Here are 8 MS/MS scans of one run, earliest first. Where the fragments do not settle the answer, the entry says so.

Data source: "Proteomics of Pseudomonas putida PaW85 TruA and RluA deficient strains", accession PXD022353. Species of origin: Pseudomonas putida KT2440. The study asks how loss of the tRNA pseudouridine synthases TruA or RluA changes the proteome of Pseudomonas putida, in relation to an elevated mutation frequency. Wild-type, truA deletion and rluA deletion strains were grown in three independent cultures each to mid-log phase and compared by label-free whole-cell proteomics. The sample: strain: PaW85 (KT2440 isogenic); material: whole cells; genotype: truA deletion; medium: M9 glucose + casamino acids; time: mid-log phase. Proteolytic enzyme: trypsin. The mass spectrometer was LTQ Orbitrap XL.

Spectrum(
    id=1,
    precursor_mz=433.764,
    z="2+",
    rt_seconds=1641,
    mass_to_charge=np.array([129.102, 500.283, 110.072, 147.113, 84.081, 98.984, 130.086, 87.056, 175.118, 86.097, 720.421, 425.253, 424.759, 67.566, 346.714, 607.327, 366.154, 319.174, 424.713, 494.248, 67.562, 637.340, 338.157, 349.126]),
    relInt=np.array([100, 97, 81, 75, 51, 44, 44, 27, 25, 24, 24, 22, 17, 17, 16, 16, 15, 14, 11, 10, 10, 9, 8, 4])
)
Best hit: GGNHKLLK (prob. 80%)
Ions assigned: 84.081 -> imm(K-NH3) | 86.097 -> imm(L/I) | 87.056 -> a2 | 110.072 -> imm(H) | 129.102 -> y1-H2O | 130.086 -> y1-NH3 | 147.113 -> y1 | 338.157 -> a4 | 349.126 -> b4-NH3 | 366.154 -> b4 | 424.759 -> parent-H2O++ | 425.253 -> parent-NH3++ | 494.248 -> b5 | 607.327 -> b6 | 720.421 -> b7

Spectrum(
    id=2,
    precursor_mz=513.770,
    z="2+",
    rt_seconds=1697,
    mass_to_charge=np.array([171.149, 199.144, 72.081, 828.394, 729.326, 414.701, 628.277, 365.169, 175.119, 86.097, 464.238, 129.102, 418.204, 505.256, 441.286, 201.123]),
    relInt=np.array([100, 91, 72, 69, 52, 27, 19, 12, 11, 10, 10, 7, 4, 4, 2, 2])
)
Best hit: VVVTDSHNR (prob. 90%)
Share of listed intensity explained: 96%
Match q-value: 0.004
Protein match: Acyl-CoA synthetase (PP_2213, Q88KS6)
Residues: 145-153
Ions assigned: 72.081 -> imm(V) | 171.149 -> a2 | 175.119 -> y1 | 199.144 -> b2 | 201.123 -> int VT | 365.169 -> y6++ | 414.701 -> y7++ | 418.204 -> b8-NH3++ | 464.238 -> y8++ | 505.256 -> parent-NH3++ | 628.277 -> y5 | 729.326 -> y6 | 828.394 -> y7

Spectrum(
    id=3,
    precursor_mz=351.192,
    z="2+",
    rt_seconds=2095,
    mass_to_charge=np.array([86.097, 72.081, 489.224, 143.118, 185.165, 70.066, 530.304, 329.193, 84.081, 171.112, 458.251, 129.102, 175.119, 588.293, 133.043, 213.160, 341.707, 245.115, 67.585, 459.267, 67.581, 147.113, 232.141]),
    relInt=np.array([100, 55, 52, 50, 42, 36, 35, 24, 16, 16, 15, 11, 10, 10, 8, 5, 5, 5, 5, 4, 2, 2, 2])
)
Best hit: LGAPMGR (prob. 65%)
Ions assigned: 70.066 -> imm(P) | 86.097 -> imm(L/I) | 143.118 -> a2 | 171.112 -> b2 | 175.119 -> y1 | 232.141 -> y2 | 588.293 -> y6

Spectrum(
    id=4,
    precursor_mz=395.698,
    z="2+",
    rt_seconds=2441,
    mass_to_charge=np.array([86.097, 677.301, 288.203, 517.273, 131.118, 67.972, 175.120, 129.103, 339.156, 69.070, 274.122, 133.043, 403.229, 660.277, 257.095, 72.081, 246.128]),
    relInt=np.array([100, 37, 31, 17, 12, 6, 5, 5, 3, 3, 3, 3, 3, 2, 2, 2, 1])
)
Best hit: not identified

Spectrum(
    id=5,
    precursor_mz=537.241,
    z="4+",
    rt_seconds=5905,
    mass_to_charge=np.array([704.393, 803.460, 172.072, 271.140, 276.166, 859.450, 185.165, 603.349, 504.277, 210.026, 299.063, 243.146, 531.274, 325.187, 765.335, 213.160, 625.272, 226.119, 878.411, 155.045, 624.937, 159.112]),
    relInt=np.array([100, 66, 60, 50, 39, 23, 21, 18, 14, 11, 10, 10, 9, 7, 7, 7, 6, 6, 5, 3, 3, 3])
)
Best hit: no peptide assigned

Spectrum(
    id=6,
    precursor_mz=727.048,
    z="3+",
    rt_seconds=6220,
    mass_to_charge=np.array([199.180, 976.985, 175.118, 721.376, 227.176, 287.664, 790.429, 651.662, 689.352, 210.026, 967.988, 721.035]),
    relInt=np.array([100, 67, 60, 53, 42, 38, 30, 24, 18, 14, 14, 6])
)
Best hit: no reliable match

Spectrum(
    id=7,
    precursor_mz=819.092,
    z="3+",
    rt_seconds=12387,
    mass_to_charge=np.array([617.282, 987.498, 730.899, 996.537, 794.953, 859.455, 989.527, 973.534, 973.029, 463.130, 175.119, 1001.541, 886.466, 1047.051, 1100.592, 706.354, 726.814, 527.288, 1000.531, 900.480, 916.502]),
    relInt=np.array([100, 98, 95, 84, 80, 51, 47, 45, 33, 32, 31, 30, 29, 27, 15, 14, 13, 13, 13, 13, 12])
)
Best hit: AGAYDFLEKPFATDALLDSVRR (prob. 65%); else AGAYDFLEKPFASEALLDSVRR (prob. 25%)
More than one peptide fits the precursor and some of the fragments.
Ions assigned (top candidate): 175.119 -> y1 | 706.354 -> b13++ | 730.899 -> y13++ | 794.953 -> y14++ | 859.455 -> y15++ | 989.527 -> y17++ | 1047.051 -> y18++

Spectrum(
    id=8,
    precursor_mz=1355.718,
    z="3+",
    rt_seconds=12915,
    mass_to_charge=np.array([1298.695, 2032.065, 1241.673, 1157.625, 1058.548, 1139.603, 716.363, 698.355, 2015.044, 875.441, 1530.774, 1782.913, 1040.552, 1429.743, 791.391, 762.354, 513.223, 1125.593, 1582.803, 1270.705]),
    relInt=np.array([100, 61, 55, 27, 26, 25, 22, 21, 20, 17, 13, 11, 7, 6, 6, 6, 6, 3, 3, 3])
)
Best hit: none found